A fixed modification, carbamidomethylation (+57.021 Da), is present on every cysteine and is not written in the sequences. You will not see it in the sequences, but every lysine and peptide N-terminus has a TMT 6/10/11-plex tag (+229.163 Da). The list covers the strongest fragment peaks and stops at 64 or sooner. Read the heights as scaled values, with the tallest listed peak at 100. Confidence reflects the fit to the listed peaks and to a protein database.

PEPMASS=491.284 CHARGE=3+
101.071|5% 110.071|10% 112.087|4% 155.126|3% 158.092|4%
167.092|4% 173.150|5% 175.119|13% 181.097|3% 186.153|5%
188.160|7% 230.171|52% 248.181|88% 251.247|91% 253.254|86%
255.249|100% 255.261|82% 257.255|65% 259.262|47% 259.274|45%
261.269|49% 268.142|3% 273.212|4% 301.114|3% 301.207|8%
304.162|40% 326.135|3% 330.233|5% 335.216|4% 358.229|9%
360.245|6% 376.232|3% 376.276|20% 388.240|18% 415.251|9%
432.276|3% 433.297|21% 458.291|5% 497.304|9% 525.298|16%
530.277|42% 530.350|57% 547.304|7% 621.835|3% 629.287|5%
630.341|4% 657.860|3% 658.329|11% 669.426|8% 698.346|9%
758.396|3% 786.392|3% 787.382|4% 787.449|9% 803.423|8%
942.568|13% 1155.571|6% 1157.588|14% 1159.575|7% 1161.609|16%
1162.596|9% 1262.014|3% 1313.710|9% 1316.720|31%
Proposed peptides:
1) QGDQQRPGK, near certain, 99%
Formula: C56[13C]8H108N18[15N]2O19
Calculated monoisotopic mass: 1470.8309 Da
Explained intensity: 21%
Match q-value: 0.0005
Protein's organism: Mytilus galloprovincialis
Measured neutral mass: 1470.830 Da
Peak annotations:
101.071|5%[imm(Q)] 110.071|10%[none] 112.087|4%[imm(R-NH3)] 155.126|3%[none] 158.092|4%[none]
167.092|4%[none] 173.150|5%[none] 175.119|13%[none] 181.097|3%[none] 186.153|5%[none]
188.160|7%[none] 230.171|52%[intact tag] 248.181|88%[none] 251.247|91%[none] 253.254|86%[none]
255.249|100%[none] 255.261|82%[none] 257.255|65%[none] 259.262|47%[none] 259.274|45%[none]
261.269|49%[none] 268.142|3%[none] 273.212|4%[none] 301.114|3%[none] 301.207|8%[none]
304.162|40%[none] 326.135|3%[none] 330.233|5%[a1] 335.216|4%[y4-NH3^2] 358.229|9%[b1]
360.245|6%[none] 376.232|3%[none] 376.276|20%[y1] 388.240|18%[none] 415.251|9%[b2]
432.276|3%[none] 433.297|21%[y2] 458.291|5%[none] 497.304|9%[none] 525.298|16%[none]
530.277|42%[b3] 530.350|57%[y3] 547.304|7%[none] 621.835|3%[none] 629.287|5%[none]
630.341|4%[none] 657.860|3%[none] 658.329|11%[none] 669.426|8%[y4-NH3] 698.346|9%[none]
758.396|3%[a5] 786.392|3%[b5] 787.382|4%[none] 787.449|9%[none] 803.423|8%[none]
942.568|13%[y6] 1155.571|6%[none] 1157.588|14%[none] 1159.575|7%[none] 1161.609|16%[none]
1162.596|9%[none] 1262.014|3%[none] 1313.710|9%[none] 1316.720|31%[none]

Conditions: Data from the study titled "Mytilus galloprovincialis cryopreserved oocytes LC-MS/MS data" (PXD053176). Sample species: Mytilus galloprovincialis. Recorded for this sample: material: oocytes; multiplexed conditions: seawater control, DMSO 1.5 M, ethylene glycol 1.5 M, each cryoprotectant with flash freezing or monitored slow freezing; fraction: 4. Peptides were produced with trypsin as the protease. Instrument = LTQ Orbitrap Elite.